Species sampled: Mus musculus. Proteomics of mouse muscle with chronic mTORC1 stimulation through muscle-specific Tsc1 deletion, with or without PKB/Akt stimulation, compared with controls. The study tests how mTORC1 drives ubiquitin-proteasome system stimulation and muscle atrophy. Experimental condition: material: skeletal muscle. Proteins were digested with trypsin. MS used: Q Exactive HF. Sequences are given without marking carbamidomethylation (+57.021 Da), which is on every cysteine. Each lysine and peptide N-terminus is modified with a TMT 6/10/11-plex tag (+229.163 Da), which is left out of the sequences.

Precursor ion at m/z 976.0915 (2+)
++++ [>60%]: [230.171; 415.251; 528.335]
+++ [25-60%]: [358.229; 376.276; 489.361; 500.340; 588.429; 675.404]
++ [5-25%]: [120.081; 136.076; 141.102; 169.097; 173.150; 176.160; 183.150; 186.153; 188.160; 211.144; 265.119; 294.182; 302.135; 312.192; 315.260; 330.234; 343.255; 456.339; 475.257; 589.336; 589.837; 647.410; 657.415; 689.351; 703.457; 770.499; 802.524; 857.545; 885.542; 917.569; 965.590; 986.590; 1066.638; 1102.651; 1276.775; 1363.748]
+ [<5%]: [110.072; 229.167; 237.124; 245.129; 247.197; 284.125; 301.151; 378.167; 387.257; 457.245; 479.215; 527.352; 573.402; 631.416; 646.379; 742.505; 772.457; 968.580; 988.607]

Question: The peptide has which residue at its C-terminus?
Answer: That is lysine (K).

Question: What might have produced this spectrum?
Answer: QGIFPITYVDVLK
P(correct): 99%

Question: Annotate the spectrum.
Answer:
mz,ion
120.081,imm. F
136.076,imm. Y
183.150,PI-28 internal
211.144,PI internal
230.171,cleaved tag
237.124,TY-28 internal
245.129,FP internal
265.119,TY internal
294.182,PIT-18 internal
312.192,PIT internal
330.234,a1
358.229,b1
376.276,y1
378.167,YVD internal
387.257,a2
415.251,b2
475.257,PITY internal
479.215,TYVD internal
489.361,y2
500.340,a3
528.335,b3
588.429,y3
647.410,a4
675.404,b4
689.351,PITYVD internal
703.457,y4
772.457,b5
802.524,y5
857.545,a6
885.542,b6
965.590,y6
968.580,b7-18
986.590,b7
1066.638,y7
1276.775,y9
1363.748,b10

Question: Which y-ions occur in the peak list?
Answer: y1, y2, y3, y4, y5, y6, y7 and y9.

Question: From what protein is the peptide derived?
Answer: Sorbin and SH3 domain-containing protein 1 (Sorbs1, Q62417), residues 1171 to 1183.

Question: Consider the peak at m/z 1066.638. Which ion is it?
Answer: At m/z 1066.638 the ion is y7, which denotes the last 7 residues (TYVDVLK), charge 1+.

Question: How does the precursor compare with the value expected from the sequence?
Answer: +4.5 ppm, based on a calculated m/z of 976.0871.